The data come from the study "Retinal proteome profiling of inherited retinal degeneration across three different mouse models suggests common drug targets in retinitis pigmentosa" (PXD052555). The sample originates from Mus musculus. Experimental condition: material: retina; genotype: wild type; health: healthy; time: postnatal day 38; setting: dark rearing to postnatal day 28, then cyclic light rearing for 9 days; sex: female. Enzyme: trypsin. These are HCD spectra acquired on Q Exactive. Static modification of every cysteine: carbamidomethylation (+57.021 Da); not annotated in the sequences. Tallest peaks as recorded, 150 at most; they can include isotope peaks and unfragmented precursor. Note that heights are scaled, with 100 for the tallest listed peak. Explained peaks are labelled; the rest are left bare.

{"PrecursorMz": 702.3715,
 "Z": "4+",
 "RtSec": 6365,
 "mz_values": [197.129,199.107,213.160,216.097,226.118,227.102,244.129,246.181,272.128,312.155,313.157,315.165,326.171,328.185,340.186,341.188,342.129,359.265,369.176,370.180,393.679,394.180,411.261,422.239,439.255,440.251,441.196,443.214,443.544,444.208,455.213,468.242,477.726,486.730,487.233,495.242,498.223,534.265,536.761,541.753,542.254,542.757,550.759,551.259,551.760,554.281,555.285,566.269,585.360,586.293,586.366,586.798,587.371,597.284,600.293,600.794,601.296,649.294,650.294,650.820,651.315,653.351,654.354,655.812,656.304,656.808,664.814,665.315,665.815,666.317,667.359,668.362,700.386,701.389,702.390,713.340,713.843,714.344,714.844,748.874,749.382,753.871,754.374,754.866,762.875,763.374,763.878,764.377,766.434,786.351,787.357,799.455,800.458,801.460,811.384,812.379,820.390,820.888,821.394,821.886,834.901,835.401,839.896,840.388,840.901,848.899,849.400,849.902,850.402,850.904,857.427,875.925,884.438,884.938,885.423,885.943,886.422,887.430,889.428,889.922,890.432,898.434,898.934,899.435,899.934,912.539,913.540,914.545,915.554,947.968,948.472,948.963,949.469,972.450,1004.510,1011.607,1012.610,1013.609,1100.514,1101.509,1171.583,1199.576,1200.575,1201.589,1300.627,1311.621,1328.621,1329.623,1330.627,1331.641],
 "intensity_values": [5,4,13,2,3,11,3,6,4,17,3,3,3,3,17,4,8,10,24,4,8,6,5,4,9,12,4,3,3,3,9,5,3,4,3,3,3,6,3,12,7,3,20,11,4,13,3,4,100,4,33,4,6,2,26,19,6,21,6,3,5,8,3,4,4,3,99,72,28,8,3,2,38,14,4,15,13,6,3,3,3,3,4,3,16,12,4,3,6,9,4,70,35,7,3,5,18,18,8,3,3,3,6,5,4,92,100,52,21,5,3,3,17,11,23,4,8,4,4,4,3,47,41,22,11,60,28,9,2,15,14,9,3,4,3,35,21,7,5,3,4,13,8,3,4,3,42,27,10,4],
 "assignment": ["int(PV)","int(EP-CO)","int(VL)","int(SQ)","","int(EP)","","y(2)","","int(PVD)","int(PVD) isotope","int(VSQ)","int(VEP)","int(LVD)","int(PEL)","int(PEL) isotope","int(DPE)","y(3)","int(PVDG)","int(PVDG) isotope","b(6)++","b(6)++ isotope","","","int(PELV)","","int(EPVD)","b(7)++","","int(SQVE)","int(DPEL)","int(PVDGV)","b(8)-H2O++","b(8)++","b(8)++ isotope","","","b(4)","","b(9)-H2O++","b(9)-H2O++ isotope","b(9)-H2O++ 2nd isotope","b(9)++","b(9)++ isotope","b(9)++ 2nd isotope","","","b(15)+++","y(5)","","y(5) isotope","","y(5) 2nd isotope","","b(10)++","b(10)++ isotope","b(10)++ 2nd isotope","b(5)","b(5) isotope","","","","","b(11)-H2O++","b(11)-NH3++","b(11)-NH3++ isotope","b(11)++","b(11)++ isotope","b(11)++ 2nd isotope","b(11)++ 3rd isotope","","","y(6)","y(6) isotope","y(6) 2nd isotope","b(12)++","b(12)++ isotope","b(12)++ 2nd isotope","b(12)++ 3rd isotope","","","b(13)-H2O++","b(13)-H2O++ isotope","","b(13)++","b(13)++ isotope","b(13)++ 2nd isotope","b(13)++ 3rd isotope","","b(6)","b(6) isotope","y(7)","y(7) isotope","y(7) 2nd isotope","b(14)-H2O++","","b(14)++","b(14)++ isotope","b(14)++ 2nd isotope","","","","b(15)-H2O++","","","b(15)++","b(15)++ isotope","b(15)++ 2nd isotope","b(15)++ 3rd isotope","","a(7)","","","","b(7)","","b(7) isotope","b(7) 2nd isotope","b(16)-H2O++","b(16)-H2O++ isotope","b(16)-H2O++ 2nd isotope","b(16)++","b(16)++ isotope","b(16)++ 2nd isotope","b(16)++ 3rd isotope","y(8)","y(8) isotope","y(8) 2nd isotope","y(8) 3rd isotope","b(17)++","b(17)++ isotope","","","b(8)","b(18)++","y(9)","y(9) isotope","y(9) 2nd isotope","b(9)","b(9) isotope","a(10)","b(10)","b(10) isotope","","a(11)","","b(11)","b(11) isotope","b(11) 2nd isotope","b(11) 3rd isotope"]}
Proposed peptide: RDYVDHVSQVEPVDGVVLVDPELVK
Posterior probability: 0.99
Molecular formula: C125H200N32O41
Mass error: +0.7 ppm
Explained intensity: 90%
Bonds covered: 19 of 24
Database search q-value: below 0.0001
Measured neutral mass: 2805.457 Da